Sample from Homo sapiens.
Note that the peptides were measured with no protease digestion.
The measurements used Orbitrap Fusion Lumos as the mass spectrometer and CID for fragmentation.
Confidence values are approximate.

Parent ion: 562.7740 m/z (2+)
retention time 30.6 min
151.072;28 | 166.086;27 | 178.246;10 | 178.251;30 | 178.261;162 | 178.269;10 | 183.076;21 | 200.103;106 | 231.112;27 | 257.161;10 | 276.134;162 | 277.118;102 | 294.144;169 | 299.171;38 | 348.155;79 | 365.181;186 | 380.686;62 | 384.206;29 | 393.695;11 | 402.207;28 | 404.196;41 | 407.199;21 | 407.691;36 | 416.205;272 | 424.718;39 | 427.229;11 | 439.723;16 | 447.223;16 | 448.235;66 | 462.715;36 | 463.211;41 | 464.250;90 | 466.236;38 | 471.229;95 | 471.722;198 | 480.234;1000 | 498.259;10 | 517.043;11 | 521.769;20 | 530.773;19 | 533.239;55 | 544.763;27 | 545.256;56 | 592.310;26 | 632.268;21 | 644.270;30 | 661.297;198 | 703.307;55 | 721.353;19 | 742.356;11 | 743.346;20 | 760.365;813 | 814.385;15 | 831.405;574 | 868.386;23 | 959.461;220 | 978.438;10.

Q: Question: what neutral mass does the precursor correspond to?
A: 1123.533 Da, calculated as (m/z − 1.00728) × 2.

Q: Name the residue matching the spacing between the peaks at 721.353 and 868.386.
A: They sit 147.033 apart, and that matches methionine (M) with oxidation (residue mass 147.035).

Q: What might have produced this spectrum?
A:
#1 KQM[Oxidation]EQVAQF 99%

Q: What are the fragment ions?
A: 166.09: y1, 200.10: internal AQ, 257.16: b2, 276.13: y2-H2O, 277.12: y2-NH3, 294.14: y2, 299.17: internal QVA, 348.16: y3-NH3, 365.18: y3, 380.69: b6²⁺, 404.20: b3, 407.20: b7-H2O²⁺, 407.69: b7-NH3²⁺, 416.21: b7²⁺, 427.23: internal QVAQ, 447.22: y4-NH3, 464.25: y4, 471.23: b8-H2O²⁺, 471.72: b8-NH3²⁺, 480.23: b8²⁺, 530.77: parent-CH4SO²⁺, 533.24: b4, 592.31: y5, 644.27: b5-NH3, 661.30: b5, 721.35: y6, 742.36: b6-H2O, 743.35: b6-NH3, 760.37: b6, 831.41: b7, 868.39: y7, 959.46: b8, 978.44: y8-H2O

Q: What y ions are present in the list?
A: y1, y2, y3, y4, y5, y6 and y7.

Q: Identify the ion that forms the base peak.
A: m/z 480.234 = b8²⁺; the first 8 residues (KQMEQVAQ), charge 2+.

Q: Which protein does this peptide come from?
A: Transgelin (TAGLN, Q01995), residues 89 to 97.